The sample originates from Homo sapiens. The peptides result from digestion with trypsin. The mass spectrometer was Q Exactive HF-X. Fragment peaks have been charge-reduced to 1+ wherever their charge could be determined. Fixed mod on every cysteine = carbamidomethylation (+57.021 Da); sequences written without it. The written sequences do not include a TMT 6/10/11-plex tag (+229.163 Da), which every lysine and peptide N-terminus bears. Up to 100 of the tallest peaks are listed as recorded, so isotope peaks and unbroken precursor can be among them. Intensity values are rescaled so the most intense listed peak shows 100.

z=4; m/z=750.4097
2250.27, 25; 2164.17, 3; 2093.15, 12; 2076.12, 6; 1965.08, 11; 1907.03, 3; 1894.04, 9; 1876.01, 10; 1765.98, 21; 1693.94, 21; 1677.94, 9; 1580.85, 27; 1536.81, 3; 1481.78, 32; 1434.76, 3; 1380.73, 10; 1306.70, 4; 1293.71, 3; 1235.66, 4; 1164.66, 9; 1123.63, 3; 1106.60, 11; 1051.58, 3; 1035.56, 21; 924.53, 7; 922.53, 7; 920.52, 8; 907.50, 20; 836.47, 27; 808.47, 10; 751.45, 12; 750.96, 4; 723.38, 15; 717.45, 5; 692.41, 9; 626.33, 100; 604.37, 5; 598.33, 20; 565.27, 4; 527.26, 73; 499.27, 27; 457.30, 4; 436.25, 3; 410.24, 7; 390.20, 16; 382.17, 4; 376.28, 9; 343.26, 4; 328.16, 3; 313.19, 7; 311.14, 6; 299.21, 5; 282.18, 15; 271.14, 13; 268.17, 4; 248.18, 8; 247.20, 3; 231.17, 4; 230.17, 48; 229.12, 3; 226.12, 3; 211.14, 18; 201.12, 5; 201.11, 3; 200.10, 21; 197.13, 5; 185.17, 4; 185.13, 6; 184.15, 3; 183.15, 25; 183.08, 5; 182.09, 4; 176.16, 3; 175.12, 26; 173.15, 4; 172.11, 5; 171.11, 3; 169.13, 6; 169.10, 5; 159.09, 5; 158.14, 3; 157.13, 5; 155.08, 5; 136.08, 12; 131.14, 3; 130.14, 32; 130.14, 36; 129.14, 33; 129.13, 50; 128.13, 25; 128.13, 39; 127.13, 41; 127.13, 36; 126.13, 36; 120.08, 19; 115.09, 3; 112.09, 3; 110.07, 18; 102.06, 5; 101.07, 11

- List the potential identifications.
  CHVPLAQAQALVTSELEKFQDR (almost certain, 99%)

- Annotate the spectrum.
  - 175.12: y1+ +R
- 565.27: y4+ +FQD
- 922.53: y5+ +K
- 1051.58: y6+ +E
- 1164.66: y7+ +L
- 1293.71: y8+ +E
- 1380.73: y9+ +S
- 1481.78: y10+ +T
- 1580.85: y11+ +V
- 1693.94: y12+ +L
- 390.20: b1+ +C
- 527.26: b2+ +H
- 626.33: b3+ +V
- 723.38: b4+ +P
- 836.47: b5+ +L
- 907.50: b6+ +A
- 1035.56: b7+ +Q
- 1106.60: b8+ +A
- 1876.01: y14-NH3+
- 499.27: a2+
- 598.33: a3+
- 808.47: a5+
- 157.13: int(LA-CO)
- 169.13: int(VP-CO)
- 172.11: int(AQ-CO)
- 183.15: int(PL-CO)
- 185.13: int(LA)
- 197.13: int(VP)
- 200.10: int(AQ)
- 201.12: int(VT)
- 211.14: int(PL)
- 271.14: int(AQA)
- 282.18: int(PLA)
- 313.19: int(LAQ)
- 328.16: int(QAQ)
- 410.24: int(PLAQ)
- 101.07: immonium Q
- 102.06: immonium E
- 110.07: immonium H
- 112.09: immonium R-NH3
- 120.08: immonium F
- 230.17: cleaved tag
- 126.13: tag reporter
- 127.13: tag reporter
- 127.13: tag reporter
- 128.13: tag reporter
- 128.13: tag reporter
- 129.13: tag reporter
- 129.14: tag reporter
- 130.14: tag reporter
- 130.14: tag reporter
- 131.14: tag reporter
- 184.15: int(PL-CO) iso1
- 201.11: int(AQ) iso1
- 231.17: cleaved tag iso1